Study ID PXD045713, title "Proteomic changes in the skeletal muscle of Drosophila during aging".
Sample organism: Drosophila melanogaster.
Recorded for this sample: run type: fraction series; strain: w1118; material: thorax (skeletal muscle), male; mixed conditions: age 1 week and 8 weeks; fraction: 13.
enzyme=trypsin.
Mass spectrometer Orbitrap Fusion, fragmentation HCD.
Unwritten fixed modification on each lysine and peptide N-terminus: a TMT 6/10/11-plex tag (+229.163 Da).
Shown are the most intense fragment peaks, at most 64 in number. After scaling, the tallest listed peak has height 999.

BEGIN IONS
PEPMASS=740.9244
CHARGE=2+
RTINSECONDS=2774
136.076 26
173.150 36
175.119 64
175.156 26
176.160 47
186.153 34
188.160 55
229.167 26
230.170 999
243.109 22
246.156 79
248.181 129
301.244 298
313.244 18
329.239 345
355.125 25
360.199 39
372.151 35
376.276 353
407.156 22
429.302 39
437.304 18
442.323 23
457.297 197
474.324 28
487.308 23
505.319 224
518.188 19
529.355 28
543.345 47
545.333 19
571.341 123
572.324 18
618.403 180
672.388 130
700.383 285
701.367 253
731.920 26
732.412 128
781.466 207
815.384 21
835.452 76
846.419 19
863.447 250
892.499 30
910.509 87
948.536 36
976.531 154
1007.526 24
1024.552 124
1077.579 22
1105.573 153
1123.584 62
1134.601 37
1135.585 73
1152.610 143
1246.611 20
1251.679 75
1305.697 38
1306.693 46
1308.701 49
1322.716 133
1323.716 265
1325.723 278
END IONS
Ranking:
- VQNEYLEK | 99%
Mass error: +0.2 ppm | Share of listed intensity explained: 71% | Backbone bonds with an ion: 7 of 7 | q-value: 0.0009 | Species: Drosophila melanogaster
Fragment ions: y1 at 376.276 | y2 at 505.319 | y3 at 618.403 | y4 at 781.466 | y5 at 910.509 | y6 at 1024.552 | y7 at 1152.610 | b1 at 329.239 | b2 at 457.297 | b3 at 571.341 | b4 at 700.383 | b5 at 863.447 | b6 at 976.531 | b7 at 1105.573 | y2-H2O at 487.308 | y5-H2O at 892.499 | y6-NH3 at 1007.526 | y7-H2O at 1134.601 | y7-NH3 at 1135.585 | b5-NH3 at 846.419 | a1 at 301.244 | a2 at 429.302 | a3 at 543.345 | a4 at 672.388 | a5 at 835.452 | a6 at 948.536 | a7 at 1077.579 | p-H2O(2+) at 731.920 | p-NH3(2+) at 732.412 | internal-QN at 243.109 | internal-QNE at 372.151 | internal-NEY at 407.156 | imm. Y at 136.076 | tag ion at 230.170